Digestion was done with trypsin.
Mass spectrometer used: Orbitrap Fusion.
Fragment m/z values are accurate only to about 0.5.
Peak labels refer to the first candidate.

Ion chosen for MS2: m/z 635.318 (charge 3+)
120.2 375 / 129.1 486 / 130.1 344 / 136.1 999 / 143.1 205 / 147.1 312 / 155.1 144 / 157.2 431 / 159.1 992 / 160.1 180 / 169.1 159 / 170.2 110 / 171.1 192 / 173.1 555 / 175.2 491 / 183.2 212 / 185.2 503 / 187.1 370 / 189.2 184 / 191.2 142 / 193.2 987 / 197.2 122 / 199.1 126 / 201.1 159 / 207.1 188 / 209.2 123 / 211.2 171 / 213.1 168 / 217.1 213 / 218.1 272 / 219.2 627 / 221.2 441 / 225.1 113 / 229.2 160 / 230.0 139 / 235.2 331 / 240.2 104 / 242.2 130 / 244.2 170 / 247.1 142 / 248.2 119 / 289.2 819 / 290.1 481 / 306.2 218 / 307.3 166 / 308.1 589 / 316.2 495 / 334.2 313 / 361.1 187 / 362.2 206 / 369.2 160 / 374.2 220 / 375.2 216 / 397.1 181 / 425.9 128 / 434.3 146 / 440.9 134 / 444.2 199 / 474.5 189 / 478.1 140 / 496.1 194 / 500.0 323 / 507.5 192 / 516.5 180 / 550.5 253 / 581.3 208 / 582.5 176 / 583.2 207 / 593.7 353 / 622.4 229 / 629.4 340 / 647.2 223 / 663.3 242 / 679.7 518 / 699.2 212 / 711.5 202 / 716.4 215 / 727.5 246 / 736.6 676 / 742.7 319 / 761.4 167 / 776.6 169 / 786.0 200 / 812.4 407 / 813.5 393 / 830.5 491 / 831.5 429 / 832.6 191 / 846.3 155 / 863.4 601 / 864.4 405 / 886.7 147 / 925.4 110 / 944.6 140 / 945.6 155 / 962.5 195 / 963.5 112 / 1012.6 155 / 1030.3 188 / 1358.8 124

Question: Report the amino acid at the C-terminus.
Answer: Lysine, symbol K.

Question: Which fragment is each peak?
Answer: 120.2 immonium F; 129.1 y1-H2O; 147.1 y1; 159.1 a2; 169.1 b2-H2O; 187.1 b2; 306.2 a3; 316.2 b3-H2O; 334.2 b3; 362.2 y3; 550.5 y10^2+; 593.7 y11^2+; 629.4 parent-H2O^3+; 663.3 y6; 679.7 y13^2+; 736.6 y14^2+; 786.0 y15^2+; 863.4 y8; 864.4 y8 iso1; 962.5 y9; 963.5 y9 iso1; 1358.8 y13

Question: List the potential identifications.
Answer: VSFVIGDSHVSIADDNTK
Certainty: confident

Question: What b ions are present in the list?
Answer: b2 and b3.

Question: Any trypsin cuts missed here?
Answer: No, none.

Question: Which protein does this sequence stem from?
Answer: ErfK/YbiS/YcfS/YnhG family protein (MSMEG_1322, A0QS24), residues 248 to 265.